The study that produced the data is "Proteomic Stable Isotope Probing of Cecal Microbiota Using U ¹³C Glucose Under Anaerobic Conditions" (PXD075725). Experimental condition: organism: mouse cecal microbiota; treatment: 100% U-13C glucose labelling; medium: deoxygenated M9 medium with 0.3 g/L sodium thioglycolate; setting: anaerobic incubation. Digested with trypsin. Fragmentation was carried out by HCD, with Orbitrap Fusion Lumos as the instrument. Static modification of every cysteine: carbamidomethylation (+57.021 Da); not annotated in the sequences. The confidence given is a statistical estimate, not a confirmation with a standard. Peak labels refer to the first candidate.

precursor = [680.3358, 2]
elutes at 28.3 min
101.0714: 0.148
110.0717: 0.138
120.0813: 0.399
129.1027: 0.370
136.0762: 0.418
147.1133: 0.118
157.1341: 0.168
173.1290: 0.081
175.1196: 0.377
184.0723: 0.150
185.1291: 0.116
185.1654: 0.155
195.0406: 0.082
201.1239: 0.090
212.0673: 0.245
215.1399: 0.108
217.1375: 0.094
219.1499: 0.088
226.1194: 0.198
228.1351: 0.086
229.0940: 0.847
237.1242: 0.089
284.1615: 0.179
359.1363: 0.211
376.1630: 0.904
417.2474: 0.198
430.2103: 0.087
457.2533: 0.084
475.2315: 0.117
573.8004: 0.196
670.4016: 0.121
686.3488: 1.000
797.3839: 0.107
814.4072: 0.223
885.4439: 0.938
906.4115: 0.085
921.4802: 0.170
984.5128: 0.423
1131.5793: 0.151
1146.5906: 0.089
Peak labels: 175.1196 -> y1; 417.2474 -> y3; 686.3488 -> y6; 814.4072 -> y7; 885.4439 -> y8; 984.5128 -> y9; 1131.5793 -> y10; 229.0940 -> b2; 376.1630 -> b3; 475.2315 -> b4; 797.3839 -> y7-17; 212.0673 -> b2-17; 359.1363 -> b3-17; 226.1194 -> internal QP; 101.0714 -> Imm-Q; 120.0813 -> Imm-F
Rank 1: NNFVAQPGDLER, 0.99
Chemical formula: C58H90N18O20; Calculated monoisotopic mass: 1358.6579 Da; Precursor error: -0.6 ppm; Observed mass: 1358.657 Da; Order not fixed by the main ion series: P7-D9, L10-E11